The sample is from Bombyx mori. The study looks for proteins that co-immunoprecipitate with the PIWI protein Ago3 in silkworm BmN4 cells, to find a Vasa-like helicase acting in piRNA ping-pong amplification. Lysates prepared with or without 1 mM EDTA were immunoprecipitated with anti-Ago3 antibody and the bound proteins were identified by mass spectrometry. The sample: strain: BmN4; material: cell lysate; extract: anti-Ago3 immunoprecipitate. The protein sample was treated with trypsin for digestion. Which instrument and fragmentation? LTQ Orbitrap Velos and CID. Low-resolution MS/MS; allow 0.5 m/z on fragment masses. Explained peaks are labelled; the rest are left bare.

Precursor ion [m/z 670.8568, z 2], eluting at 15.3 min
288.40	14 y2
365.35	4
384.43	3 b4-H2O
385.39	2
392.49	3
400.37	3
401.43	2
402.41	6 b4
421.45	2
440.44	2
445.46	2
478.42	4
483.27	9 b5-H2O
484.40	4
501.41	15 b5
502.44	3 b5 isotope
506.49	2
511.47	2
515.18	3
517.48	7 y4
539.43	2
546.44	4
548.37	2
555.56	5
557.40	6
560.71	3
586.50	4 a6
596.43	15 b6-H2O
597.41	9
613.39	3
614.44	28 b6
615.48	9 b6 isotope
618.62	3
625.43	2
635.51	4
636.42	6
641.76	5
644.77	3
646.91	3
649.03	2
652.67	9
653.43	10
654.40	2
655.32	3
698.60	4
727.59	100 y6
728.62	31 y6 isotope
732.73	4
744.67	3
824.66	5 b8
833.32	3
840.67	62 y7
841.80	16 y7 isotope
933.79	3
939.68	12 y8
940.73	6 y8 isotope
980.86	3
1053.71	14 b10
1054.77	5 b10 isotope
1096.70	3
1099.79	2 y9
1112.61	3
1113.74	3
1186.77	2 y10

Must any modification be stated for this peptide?
Yes (carbamidomethylation on C4).

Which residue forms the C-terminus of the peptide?
R, arginine.

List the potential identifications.
1. GPSC(cam)VLPINDIR (99%)

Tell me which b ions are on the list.
b4, b5, b6, b8 and b10.